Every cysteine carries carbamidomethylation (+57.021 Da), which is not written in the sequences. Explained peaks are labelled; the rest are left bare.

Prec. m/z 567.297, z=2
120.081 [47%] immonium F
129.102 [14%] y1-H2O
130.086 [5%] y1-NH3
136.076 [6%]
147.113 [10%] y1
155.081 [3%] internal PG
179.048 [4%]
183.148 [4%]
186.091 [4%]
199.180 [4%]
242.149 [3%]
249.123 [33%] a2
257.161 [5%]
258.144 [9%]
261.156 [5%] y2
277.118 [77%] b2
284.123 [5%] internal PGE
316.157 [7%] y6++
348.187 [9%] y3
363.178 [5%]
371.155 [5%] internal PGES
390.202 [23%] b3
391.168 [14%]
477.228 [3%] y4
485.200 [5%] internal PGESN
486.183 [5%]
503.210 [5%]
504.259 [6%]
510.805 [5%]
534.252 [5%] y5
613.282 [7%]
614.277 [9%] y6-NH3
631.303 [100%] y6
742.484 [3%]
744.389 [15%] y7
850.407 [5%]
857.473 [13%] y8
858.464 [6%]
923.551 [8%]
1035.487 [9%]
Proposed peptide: FELLPGESNK [very high]
Formula: C51H80N12O17; Calculated monoisotopic mass: 1132.5764 Da; Share of listed intensity explained: 77%; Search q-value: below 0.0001; Taxon: Homo sapiens; Termini: one end was not made by the enzyme; Residues whose order the peaks leave open: F1-E2

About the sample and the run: Species of origin: Homo sapiens. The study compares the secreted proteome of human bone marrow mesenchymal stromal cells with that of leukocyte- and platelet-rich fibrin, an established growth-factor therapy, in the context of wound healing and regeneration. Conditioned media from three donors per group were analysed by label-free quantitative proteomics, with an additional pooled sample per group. Sample conditions: material: L-PRF conditioned medium; extract: conditioned medium, 3 kDa ultrafiltration. Protease for the digest: trypsin. These are HCD spectra acquired on LTQ Orbitrap Elite.